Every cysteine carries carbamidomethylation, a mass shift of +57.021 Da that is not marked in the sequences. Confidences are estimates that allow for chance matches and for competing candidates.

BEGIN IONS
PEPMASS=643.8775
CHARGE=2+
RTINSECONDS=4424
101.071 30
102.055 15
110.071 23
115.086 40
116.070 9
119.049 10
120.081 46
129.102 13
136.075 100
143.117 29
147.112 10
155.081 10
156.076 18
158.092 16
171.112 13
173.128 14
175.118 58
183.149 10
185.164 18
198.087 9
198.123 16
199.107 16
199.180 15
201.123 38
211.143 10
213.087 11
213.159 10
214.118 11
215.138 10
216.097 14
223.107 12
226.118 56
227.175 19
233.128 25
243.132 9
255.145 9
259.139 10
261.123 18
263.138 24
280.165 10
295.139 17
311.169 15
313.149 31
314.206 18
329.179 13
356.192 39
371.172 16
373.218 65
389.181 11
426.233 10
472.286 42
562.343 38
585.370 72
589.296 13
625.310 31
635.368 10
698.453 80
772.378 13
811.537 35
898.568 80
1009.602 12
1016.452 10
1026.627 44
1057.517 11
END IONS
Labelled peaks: immonium Q = 101.071, immonium Y = 136.075, y1-NH3 = 158.092, internal PT-CO = 171.112, internal SL-CO = 173.128, y1 = 175.118, internal IV-CO = 185.164, internal QS-H2O = 198.087, internal PQ-CO = 198.123, internal PT = 199.107, internal LI-CO = 199.180, internal SL = 201.123, internal IV = 213.159, internal QS = 216.097, internal PQ = 226.118, internal LI = 227.175, a2 = 233.128, y2-NH3 = 259.139, b2 = 261.123, internal PQS-H2O = 295.139, internal QSL-H2O = 311.169, internal PQS = 313.149, internal SLI = 314.206, internal QSL = 329.179, y3-NH3 = 356.192, b3-H2O = 371.172, y3 = 373.218, b3 = 389.181, internal PQSL = 426.233, y4 = 472.286, y10^2 = 562.343, y5 = 585.370, b5 = 589.296, prec-NH3^2 = 635.368, y6 = 698.453, y7 = 811.537, y8 = 898.568, y9-NH3 = 1009.602, y9 = 1026.627
Matches:
1. YPQSLIIVPTR (very high)
Modifications: none
Precursor mass error: +0.8 ppm
Matched intensity: 74%
Cleavages seen: 9 of 10
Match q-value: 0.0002
Protein match: RNA helicase (Bma-cgh-1, A0A4E9FBG8)
Observed mass: 1285.740 Da

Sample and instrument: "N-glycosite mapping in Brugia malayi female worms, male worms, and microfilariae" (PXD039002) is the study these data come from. Organism: Brugia malayi. Recorded for this sample: material: microfilariae; time: microfilariae; treatment: PNGase F deglycosylation in 18O water; extract: total tryptic peptides (no enrichment). Cleavage enzyme: trypsin. Spectra were acquired by HCD fragmentation; the instrument was Q Exactive.